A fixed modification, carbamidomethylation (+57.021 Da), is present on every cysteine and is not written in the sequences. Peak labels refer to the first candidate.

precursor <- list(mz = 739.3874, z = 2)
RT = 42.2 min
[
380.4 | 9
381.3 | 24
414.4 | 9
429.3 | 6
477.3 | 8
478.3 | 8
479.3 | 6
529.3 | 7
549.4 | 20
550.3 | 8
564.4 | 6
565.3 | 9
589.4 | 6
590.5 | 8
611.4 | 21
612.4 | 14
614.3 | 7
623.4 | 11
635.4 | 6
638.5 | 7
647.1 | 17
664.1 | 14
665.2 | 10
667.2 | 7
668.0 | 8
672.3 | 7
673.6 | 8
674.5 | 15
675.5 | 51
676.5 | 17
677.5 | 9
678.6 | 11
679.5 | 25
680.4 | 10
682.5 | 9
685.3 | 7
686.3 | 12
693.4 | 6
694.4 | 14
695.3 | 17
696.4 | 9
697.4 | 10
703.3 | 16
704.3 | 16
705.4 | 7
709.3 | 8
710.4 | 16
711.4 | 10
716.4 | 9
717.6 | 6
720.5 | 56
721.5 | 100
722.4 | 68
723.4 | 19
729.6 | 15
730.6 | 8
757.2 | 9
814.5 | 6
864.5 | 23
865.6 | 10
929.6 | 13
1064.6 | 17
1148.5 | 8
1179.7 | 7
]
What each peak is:
  549.4 y4
  864.5 y7 +TVD
  1064.6 y9 +SI
  1179.7 y10 +N[Deamidated]
  590.5 y10^2
  647.1 y11^2 +I
  414.4 b4
  614.3 b6 +SI
  814.5 b8 +TV
  929.6 b9 +D
  697.4 b7-H2O
  550.3 y4 13C
  865.6 y7 13C
What it could be:
- GKIN[Deamidated]SITVDNCKK (0.80)

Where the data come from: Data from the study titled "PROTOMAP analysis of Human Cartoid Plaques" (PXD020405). Source species: Homo sapiens. The sample: material: carotid atherosclerotic plaque tissue; clinical group: carotid atherosclerosis; method: SDS-PAGE in-gel tryptic digest, label-free LC-MS/MS; fraction: gel band 10. Proteolytic enzyme: trypsin. The fragments were produced by CID. Fragment tolerance: 0.5 m/z.